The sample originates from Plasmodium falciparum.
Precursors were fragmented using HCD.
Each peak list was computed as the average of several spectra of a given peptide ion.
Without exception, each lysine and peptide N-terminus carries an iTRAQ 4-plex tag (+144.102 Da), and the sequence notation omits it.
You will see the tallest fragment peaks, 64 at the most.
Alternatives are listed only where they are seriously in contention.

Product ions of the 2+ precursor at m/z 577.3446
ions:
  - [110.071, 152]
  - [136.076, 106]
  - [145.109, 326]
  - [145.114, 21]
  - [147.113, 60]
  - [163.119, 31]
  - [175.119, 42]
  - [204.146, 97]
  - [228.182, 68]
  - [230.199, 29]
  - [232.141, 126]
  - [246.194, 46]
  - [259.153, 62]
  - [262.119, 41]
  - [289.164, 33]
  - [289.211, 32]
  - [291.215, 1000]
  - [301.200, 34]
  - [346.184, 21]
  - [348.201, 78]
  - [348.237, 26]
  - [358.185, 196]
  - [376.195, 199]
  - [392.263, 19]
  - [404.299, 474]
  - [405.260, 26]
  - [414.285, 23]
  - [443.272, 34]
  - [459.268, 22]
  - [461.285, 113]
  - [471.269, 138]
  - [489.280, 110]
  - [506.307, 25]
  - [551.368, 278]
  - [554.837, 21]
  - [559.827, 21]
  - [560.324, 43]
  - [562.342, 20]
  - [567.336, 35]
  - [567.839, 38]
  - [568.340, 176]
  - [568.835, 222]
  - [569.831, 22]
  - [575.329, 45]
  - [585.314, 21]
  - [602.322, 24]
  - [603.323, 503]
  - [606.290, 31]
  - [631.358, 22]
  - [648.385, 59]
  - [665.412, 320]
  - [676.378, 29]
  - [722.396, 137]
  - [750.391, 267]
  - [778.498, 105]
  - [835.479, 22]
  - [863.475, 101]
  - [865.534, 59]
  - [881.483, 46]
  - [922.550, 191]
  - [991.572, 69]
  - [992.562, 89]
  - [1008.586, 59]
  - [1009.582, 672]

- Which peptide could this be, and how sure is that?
  SGSLNFLK (0.99)

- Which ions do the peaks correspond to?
  291.215 [y1], 603.323 [b5], 404.299 [y2], 145.109 [whole tag], 665.412 [y4], 551.368 [y3], 750.391 [b6], 568.835 [prec-NH3²⁺], 376.195 [b3], 358.185 [b3-H2O], 922.550 [y7], 568.340 [prec-H2O²⁺], 471.269 [b4-H2O], 722.396 [a6], 232.141 [b1], 461.285 [a4], 489.280 [b4], 778.498 [y5], 863.475 [b7], 204.146 [a1], 348.201 [a3], 648.385 [y4-NH3], 865.534 [y6], 575.329 [a5], 262.119 [int. NF], 289.164 [b2], 835.479 [a7], 585.314 [b5-H2O]

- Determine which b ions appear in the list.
  b1, b2, b3, b4, b5, b6 and b7.

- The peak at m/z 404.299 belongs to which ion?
  The ion at m/z 404.299 is y2, corresponding to the last 2 residues (LK), charge 1+.

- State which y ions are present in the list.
  y1, y2, y3, y4, y5, y6 and y7.